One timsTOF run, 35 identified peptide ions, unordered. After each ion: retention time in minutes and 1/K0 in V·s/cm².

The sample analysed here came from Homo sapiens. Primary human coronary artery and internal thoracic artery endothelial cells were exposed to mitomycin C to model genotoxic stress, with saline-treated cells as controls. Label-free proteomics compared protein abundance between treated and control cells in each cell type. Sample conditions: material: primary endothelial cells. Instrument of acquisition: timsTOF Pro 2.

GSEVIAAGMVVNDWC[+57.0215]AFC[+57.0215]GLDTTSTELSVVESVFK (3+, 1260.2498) RT 63.6 min; 1/K0 = 1.165
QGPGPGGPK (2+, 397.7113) RT 6.0 min; 1/K0 = 0.750
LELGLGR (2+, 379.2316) RT 17.8 min; 1/K0 = 0.769
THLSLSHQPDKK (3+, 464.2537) RT 7.2 min; 1/K0 = 0.757
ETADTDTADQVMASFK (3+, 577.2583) RT 35.6 min; 1/K0 = 0.837
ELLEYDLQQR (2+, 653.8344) RT 30.6 min; 1/K0 = 0.958
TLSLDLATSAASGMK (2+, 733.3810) RT 41.6 min; 1/K0 = 1.020
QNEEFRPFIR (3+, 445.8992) RT 27.1 min; 1/K0 = 0.769
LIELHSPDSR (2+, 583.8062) RT 18.0 min; 1/K0 = 0.891
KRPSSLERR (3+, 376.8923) RT 2.7 min; 1/K0 = 0.713
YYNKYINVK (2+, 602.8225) RT 16.7 min; 1/K0 = 0.937
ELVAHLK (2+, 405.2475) RT 12.9 min; 1/K0 = 0.786
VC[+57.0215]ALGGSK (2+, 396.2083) RT 8.2 min; 1/K0 = 0.749
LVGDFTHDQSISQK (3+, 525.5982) RT 19.4 min; 1/K0 = 0.824
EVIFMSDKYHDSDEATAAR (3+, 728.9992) RT 22.8 min; 1/K0 = 0.932
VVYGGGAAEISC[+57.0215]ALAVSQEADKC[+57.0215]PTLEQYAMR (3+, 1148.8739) RT 52.2 min; 1/K0 = 1.151
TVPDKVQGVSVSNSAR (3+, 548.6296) RT 14.9 min; 1/K0 = 0.867
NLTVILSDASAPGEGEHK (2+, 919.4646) RT 33.6 min; 1/K0 = 1.170
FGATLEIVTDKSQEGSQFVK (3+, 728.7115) RT 39.1 min; 1/K0 = 0.886
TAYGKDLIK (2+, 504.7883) RT 13.8 min; 1/K0 = 0.875
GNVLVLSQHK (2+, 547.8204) RT 16.8 min; 1/K0 = 0.888
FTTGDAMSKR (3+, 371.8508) RT 9.8 min; 1/K0 = 0.742
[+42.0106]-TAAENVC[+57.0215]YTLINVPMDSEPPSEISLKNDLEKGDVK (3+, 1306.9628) RT 55.2 min; 1/K0 = 1.253
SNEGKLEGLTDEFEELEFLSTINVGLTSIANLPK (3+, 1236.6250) RT 64.0 min; 1/K0 = 1.200
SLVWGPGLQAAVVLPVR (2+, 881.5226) RT 59.8 min; 1/K0 = 1.096
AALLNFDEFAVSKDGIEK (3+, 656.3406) RT 50.8 min; 1/K0 = 0.925
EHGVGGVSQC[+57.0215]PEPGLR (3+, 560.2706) RT 15.3 min; 1/K0 = 0.827
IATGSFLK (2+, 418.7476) RT 23.6 min; 1/K0 = 0.773
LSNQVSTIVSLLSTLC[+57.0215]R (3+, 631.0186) RT 62.8 min; 1/K0 = 0.902
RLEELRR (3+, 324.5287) RT 7.5 min; 1/K0 = 0.670
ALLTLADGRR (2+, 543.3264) RT 22.8 min; 1/K0 = 0.927
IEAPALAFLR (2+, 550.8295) RT 52.9 min; 1/K0 = 0.860
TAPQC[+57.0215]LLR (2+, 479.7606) RT 19.3 min; 1/K0 = 0.836
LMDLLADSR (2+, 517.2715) RT 35.8 min; 1/K0 = 0.871
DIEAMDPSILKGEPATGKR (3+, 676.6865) RT 31.7 min; 1/K0 = 0.944